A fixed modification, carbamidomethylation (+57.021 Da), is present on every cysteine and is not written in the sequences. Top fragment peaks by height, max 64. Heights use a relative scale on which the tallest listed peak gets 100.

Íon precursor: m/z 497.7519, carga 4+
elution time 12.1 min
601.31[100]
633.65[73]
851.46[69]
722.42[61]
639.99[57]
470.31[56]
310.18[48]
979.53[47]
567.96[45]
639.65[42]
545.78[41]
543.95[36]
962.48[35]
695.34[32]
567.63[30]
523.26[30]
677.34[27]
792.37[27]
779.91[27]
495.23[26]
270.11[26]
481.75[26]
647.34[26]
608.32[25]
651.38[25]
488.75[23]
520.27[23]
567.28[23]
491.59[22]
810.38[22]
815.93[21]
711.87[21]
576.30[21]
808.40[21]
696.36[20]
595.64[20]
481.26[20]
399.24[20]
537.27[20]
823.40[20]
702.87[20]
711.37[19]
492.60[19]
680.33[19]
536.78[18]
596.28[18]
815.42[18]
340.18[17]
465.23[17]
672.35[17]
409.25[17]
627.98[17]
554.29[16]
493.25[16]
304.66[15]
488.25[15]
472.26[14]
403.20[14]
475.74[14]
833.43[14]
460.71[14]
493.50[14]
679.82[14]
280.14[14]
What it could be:
#1 ADTAAHQSVQQEANKVYK | 0.99
Formula: C84H134N26O30
Error: +1.3 ppm
Share of listed intensity explained: 55%
Cleavages seen: 14 of 17
From protein: Uncharacterized protein (MXAN_4024, Q1D570)
Species: Myxococcus xanthus
Order taken from the database: S8-V9, N14-K15, Y17-K18
Labelled peaks: 270.11 b(3)-H2O, 280.14 internal AAH, 310.18 y(2), 409.25 y(3), 481.26 y(8)-H2O 2+, 481.75 y(8)-NH3 2+, 493.25 prec-H2O 4+, 493.50 prec-NH3 4+, 520.27 y(13) 3+, 543.95 y(14) 3+, 545.78 y(9)-NH3 2+, 554.29 y(9) 2+, 567.63 y(15) 3+, 567.96 y(15) 3+ 13C, 601.31 y(16) 3+, 639.65 y(17) 3+, 639.99 y(17) 3+ 13C, 647.34 y(11) 2+, 651.38 y(5), 702.87 y(12)-NH3 2+, 711.37 y(12) 2+, 711.87 y(12) 2+ 13C, 722.42 y(6), 779.91 y(13) 2+, 815.42 y(14) 2+, 815.93 y(14) 2+ 13C, 851.46 y(7), 962.48 y(8)-NH3, 979.53 y(8)

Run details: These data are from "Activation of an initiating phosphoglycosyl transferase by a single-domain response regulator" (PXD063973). Sample origin: Myxococcus xanthus DK 1622. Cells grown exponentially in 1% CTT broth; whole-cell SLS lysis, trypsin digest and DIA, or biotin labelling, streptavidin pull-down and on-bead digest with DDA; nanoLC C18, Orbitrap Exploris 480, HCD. The sample: strain: DK1622 background; material: cells. Cleaved with trypsin. Precursors were fragmented using HCD; instrument: Orbitrap Exploris 480.